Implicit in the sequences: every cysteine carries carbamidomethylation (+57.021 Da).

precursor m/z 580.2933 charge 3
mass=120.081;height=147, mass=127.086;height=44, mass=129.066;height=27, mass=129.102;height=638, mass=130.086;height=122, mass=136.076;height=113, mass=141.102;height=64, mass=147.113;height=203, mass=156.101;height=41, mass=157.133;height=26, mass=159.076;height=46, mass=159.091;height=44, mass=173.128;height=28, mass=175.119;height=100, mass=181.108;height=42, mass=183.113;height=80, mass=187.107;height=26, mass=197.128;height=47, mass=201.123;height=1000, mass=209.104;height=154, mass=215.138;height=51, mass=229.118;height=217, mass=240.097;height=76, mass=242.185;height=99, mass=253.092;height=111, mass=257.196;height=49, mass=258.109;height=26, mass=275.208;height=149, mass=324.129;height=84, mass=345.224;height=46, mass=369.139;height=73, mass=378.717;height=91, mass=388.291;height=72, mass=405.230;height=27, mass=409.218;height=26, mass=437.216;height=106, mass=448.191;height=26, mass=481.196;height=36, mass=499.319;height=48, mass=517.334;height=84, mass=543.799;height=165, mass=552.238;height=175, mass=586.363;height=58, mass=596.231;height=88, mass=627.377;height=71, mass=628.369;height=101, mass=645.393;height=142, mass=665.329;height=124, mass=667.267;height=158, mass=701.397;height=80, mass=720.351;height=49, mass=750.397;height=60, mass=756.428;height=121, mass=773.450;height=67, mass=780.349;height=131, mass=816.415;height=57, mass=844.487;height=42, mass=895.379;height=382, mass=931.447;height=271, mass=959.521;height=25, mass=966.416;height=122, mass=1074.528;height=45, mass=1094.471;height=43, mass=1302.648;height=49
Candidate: DLAHDLDDAQQELKK
Est. probability: 99%
Calculated monoisotopic mass: 1737.8533 Da
Precursor error: +2.7 ppm
Cleavages seen: 13 of 14
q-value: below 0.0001
Protein match: Endoplasmic reticulum transmembrane protein (DPMN_005092, A0A9D4MSU0)
Protein positions: 176-190
Measured neutral mass: 1737.858 Da
Peak assignments:
* 201.123 = a2
* 129.102 = y1-H2O
* 895.379 = b8
* 229.118 = b2
* 147.113 = y1
* 552.238 = b5
* 209.104 = int(AH)
* 275.208 = y2
* 645.393 = y5
* 780.349 = b7
* 665.329 = b6
* 966.416 = b9
* 130.086 = y1-NH3
* 756.428 = y6-NH3
* 253.092 = int(HD)
* 437.216 = b4
* 628.369 = y5-NH3
* 242.185 = int(LK)
* 378.717 = y6-NH3^2
* 324.129 = int(AHD)
* 517.334 = y4
* 240.097 = int(QE-H2O)
* 388.291 = y3
* 627.377 = y5-H2O
* 773.450 = y6
* 257.196 = y2-H2O
* 1302.648 = y11
* 720.351 = y12^2
* 499.319 = y4-H2O
* 1074.528 = y9
* 1094.471 = b10
* 844.487 = y7
* 181.108 = int(AH-CO)
* 448.191 = b8^2
* 409.218 = a4
* 258.109 = int(QE)
* 959.521 = y8

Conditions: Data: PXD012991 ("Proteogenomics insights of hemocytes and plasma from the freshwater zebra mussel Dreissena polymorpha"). The sample was prepared from Dreissena polymorpha. Digestion: trypsin. MS instrument: Q Exactive.